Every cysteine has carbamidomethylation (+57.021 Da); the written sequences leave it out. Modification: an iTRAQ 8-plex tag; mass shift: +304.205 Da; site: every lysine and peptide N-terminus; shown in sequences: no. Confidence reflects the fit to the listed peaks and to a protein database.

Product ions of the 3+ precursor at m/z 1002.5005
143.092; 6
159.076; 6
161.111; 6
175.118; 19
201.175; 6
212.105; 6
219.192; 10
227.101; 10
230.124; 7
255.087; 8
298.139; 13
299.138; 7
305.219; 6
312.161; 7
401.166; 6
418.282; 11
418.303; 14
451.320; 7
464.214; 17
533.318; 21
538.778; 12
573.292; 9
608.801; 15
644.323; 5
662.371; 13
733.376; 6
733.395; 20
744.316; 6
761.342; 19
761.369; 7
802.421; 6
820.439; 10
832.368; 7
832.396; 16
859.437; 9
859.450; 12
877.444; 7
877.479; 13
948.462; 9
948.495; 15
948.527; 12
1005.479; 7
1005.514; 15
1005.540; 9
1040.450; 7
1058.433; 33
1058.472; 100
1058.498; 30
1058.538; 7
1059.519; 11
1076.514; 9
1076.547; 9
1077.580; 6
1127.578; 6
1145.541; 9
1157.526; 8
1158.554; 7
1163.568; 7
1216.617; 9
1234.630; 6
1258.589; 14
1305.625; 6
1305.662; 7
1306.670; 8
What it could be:
1) IDEASGAGASAAVDDLTVPEAPAESSDR: secure
Modified residues: only the fixed ones; Theoretical neutral mass: 3004.4416 Da; Precursor mass error: +12.7 ppm; Explained intensity: 55%; Bonds covered: 19 of 27; Protein's organism: Arachis hypogaea; Measured neutral mass: 3004.480 Da
Explained peaks:
mz,ion
159.076,int(AS)
175.118,y1
227.101,int(PE)
298.139,int(PEA)
401.166,int(AVDD)
418.303,b1
464.214,y4
533.318,b2
662.371,b3
733.395,b4
744.316,y7-17
761.342,y7
802.421,b5-18
820.439,b5
832.368,y8
859.450,b6-18
877.444,b6
948.495,b7
1005.514,b8
1040.450,y10-18
1058.472,y10
1058.538,b9-18
1076.547,b9
1157.526,y11
1163.568,b10
1216.617,b11-18
1234.630,b11
1258.589,y12
1305.662,b12
1306.670,b12 M+1

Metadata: The sample is from Arachis hypogaea. Experimental condition: run type: fraction series; material: shell; extract: high-pH reversed-phase peptide fraction; itraq channels: mixed treatment conditions. The protease used was trypsin. Note that the instrument was TripleTOF 5600.